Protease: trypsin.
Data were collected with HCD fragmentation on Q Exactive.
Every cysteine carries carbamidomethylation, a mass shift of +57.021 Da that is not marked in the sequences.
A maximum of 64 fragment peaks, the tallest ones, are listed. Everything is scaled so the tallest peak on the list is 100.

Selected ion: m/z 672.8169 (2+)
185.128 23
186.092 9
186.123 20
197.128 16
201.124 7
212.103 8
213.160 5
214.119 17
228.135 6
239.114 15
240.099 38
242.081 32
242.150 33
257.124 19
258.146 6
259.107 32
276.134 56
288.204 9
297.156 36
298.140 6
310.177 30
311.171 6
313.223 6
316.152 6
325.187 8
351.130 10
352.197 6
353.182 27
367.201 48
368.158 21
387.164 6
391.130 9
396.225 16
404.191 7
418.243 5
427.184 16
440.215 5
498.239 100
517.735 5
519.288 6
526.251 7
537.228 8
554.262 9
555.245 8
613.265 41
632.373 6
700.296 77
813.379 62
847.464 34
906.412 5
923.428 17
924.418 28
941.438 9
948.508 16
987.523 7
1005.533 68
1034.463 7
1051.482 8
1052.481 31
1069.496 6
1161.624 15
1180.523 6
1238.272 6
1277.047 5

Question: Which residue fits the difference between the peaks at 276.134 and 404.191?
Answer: Gap: 128.057 | Match: glutamine (Q) | Residue mass: 128.059

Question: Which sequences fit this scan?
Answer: FQQQLSDMGYK
Assignment confidence: 99%

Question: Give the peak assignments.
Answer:
internal-LS 201.124
internal-QL 242.150
internal-QQ 257.124
b(2)-NH3+ 259.107
b(2)+ 276.134
internal-LSD-H2O 298.140
y(2)+ 310.177
internal-LSD 316.152
y(3)+ 367.201
b(3)-NH3+ 387.164
internal-SDMG 391.130
b(3)+ 404.191
y(4)+ 498.239
y(9)-H2O++ 526.251
y(5)+ 613.265
y(6)+ 700.296
y(7)+ 813.379
y(8)-H2O+ 923.428
y(8)-NH3+ 924.418
y(8)+ 941.438
y(9)-H2O+ 1051.482
y(9)-NH3+ 1052.481
y(9)+ 1069.496

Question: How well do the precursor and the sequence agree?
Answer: We calculate m/z 672.8163, so the error is +0.9 ppm.

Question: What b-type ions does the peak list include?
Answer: b2 and b3.

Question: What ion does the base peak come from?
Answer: The annotation at m/z 498.239 is y(4)+, which stands for the last 4 residues (MGYK), charge 1+.

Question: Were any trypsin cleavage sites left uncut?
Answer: It has none.